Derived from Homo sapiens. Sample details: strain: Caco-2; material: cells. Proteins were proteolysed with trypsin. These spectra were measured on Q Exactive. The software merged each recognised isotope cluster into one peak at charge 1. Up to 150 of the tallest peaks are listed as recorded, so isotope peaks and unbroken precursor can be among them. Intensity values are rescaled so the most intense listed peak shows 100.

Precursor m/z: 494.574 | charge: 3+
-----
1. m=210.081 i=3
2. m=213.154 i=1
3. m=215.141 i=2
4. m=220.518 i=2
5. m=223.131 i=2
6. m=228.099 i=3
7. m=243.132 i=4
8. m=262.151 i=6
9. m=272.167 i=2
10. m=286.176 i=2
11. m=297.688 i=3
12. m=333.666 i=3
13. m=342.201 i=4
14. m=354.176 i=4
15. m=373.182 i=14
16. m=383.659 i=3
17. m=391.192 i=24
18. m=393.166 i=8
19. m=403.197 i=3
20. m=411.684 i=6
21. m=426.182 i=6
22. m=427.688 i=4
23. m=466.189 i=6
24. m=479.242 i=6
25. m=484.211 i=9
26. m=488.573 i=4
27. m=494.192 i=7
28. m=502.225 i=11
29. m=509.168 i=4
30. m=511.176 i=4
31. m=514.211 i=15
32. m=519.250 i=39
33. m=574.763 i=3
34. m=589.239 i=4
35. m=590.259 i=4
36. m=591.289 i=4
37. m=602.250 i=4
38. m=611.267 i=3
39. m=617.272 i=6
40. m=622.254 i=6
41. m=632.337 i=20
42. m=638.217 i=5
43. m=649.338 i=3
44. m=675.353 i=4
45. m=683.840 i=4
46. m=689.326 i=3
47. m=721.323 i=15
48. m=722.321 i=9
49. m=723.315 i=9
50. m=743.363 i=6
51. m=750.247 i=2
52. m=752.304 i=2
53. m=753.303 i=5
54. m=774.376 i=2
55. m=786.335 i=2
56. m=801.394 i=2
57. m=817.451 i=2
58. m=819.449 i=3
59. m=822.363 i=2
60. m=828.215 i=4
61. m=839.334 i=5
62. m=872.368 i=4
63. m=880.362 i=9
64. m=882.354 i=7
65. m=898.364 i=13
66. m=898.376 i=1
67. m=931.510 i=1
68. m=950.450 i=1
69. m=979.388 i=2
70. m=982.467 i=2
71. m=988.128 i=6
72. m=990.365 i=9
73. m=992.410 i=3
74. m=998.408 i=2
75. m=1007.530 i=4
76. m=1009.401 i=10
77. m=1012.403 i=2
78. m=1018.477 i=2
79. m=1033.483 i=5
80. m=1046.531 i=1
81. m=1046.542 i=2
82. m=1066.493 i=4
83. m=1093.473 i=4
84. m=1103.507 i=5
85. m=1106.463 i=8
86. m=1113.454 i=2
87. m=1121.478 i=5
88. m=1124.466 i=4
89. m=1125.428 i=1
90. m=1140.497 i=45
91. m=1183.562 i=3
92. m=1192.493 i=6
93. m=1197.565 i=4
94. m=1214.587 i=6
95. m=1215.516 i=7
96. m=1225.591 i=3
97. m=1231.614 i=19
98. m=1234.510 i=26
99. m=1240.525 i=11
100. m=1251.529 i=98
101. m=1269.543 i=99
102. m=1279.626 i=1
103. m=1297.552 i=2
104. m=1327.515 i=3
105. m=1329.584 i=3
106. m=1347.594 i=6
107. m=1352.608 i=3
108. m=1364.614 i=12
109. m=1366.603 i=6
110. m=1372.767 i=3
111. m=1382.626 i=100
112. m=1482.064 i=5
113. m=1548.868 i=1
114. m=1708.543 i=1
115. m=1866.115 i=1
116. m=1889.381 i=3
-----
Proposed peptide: VLELEDELQESR with a sodium ion in place of a proton (+21.982 Da) (unlocalised)
Confidence: 0.90
Other contenders: none in contention
Species: Homo sapiens
Neutral mass: 1480.700 Da
What each peak is: 243.132 int. LE, 262.151 y2, 342.201 b3, 373.182 y3-H2O, 391.192 y3, 488.573 precursor-H2O^3, 502.225 y4-NH3, 514.211 y8^2, 519.250 y4, 632.337 y5, 721.323 b6, 722.321 b6 isotope, 743.363 y6-H2O, 1009.401 y8-H2O, 1140.497 y9, 1251.529 y10-H2O, 1269.543 y10, 1364.614 y11-H2O, 1382.626 y11